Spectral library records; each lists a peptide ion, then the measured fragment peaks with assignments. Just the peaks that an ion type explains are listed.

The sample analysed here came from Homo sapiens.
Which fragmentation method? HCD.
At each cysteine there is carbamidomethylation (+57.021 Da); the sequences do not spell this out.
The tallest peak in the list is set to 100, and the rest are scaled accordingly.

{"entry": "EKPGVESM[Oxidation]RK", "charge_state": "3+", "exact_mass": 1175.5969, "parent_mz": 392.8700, "x": [84.045,84.081,102.055,129.102,130.086,147.113,155.082,226.155,237.145,240.134,254.149,269.143,307.161,324.660,333.666,349.859,364.187,379.709,383.196,386.869,411.710,428.238,451.232,460.237,473.282,493.276,537.283,602.323,666.323,758.416,765.387,822.410], "intensity": [5,15,8,81,2,4,8,3,2,38,4,3,6,2,2,3,2,2,5,39,8,29,7,100,3,4,7,3,8,3,2,6], "assignment": ["immonium E-H2O","immonium K-NH3","a1+","y1-H2O+","y1-NH3+","y1+","PG internal","KP internal","y4-CH4SO++","b2-H2O+","PGV internal","y4++","y8+++","y5-H2O++","y5++","y9+++","b7++","y7-CH4SO++","y6++","parent-H2O+++","y7++","y8-CH4SO++","y8-H2O++","y8++","y4-CH4SO+","b5-H2O+","y4+","y5-CH4SO+","y5+","y7-CH4SO+","y6+","y7+"]}
Probability: 0.90

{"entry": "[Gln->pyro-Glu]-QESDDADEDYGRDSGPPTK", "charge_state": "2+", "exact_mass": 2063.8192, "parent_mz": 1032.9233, "x": [129.103,130.087,147.114,187.071,296.161,300.086,318.095,345.216,425.135,442.268,443.144,499.289,539.272,540.159,558.170,586.322,596.786,629.209,652.301,661.307,701.358,718.825,754.342,811.857,912.884,914.478,1023.918,1024.426,1077.537,1192.561,1436.620,1623.559], "intensity": [10,25,28,7,7,7,36,23,12,78,13,12,72,23,60,94,8,37,9,98,8,24,100,57,12,10,50,71,65,12,11,36], "assignment": ["y1-H2O+","y1-NH3+","y1+","DA internal","PPT internal","SDD-H2O internal","SDD internal","y3+","b4-H2O+","y4+","b4+","y5+","y10++","b5-H2O+","b5+","y6+","y11++","b6+","y12-H2O++","y12++","y7+","y13++","y14++","y15++","y17++","y9+","parent-H2O++","parent-H2O++ iso1","y10+","y11+","y13+","b15+"]}
Probability: 0.99

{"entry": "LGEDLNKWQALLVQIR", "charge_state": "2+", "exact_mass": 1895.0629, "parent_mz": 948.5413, "x": [171.113,175.119,228.134,243.146,288.203,302.098,341.217,415.182,416.261,500.275,515.330,528.267,625.283,627.888,628.413,642.307,684.911,741.495,753.377,770.403,798.964,812.534,861.482,863.494,891.998,928.496,938.476,939.534,940.029,956.482,1084.544,1126.677,1155.585,1254.774,1268.667,1368.818,1381.756,1480.818,1721.976], "intensity": [4,25,7,8,12,5,7,20,36,11,28,9,12,5,34,13,10,21,7,27,14,38,5,7,11,5,7,13,61,25,14,100,11,26,12,25,9,12,4], "assignment": ["b2+","y1+","LN internal","NK internal","y2+","GED internal","LVQ internal","b4+","y3+","a5+","y4+","b5+","b6-NH3+","y10++","y5+","b6+","y11++","y6+","b7-NH3+","b7+","y13++","y7+","b15++","y14++","y15++","a8+","b8-H2O+","parent-H2O++","parent-NH3++","b8+","b9+","y9+","b10+","y10+","b11+","y11+","b12+","b13+","b15+"]}
Probability: 0.99

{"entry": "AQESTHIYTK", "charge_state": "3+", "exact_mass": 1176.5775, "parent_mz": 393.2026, "x": [102.056,110.072,129.103,130.087,136.077,147.114,171.077,183.078,189.088,200.104,223.156,230.151,239.114,248.162,251.151,331.190,372.709,381.712,411.226,425.228,455.191,480.746,489.754,524.312,544.774,545.268,661.370,762.417], "intensity": [19,79,94,67,56,100,5,40,8,30,4,12,4,40,5,24,4,10,45,31,9,49,8,23,14,49,13,5], "assignment": ["immonium E","immonium H","y1-H2O+","y1-NH3+","immonium Y","y1+","ST-H2O internal","b2-NH3+","ST internal","b2+","HI-CO internal","y2-H2O+","TH internal","y2+","HI internal","y5++","y6-H2O++","y6++","y3+","y7++","ESTH internal","y8-H2O++","y8++","y4+","y9-H2O++","y9-NH3++","y5+","y6+"]}
Probability: 0.99